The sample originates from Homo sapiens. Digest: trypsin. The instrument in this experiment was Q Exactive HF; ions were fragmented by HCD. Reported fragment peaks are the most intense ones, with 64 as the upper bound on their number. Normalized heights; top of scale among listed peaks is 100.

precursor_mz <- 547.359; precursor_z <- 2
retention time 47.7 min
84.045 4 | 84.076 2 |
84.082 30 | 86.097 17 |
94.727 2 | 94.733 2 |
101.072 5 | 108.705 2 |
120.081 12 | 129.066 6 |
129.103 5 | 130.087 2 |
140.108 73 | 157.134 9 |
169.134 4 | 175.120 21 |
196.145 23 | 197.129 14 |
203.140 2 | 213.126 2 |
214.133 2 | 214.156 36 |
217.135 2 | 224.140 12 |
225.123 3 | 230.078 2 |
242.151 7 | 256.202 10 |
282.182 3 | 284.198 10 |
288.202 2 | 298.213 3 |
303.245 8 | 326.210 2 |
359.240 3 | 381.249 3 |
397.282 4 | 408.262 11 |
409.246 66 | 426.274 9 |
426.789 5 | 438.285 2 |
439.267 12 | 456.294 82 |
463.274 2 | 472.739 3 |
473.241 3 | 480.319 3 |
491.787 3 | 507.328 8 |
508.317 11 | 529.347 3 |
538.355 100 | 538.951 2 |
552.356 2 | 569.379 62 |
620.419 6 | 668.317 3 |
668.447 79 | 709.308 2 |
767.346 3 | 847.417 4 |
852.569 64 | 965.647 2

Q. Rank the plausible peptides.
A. QIK(+56.03)VIPK(+56.03)R, high, 90%

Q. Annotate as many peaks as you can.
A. [(175.120, "y1"), (359.240, "y2"), (456.294, "y3"), (569.379, "y4"), (668.447, "y5"), (852.569, "y6"), (426.789, "y6²⁺"), (965.647, "y7"), (242.151, "b2"), (426.274, "b3"), (438.285, "y3-H2O"), (439.267, "y3-NH3"), (552.356, "y4-NH3"), (326.210, "y5-NH3²⁺"), (224.140, "b2-H2O"), (225.123, "b2-NH3"), (408.262, "b3-H2O"), (409.246, "b3-NH3"), (507.328, "b4-H2O"), (508.317, "b4-NH3"), (620.419, "b5-H2O"), (101.072, "a1"), (214.156, "a2"), (538.355, "precursor-H2O²⁺"), (256.202, "internal K(+56.03)V-CO"), (282.182, "internal PK(+56.03)"), (284.198, "internal K(+56.03)V"), (298.213, "internal IK(+56.03)"), (397.282, "internal IK(+56.03)V"), (84.045, "imm(Q-NH3)"), (86.097, "imm(L/I)")]

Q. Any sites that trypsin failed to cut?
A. No, none.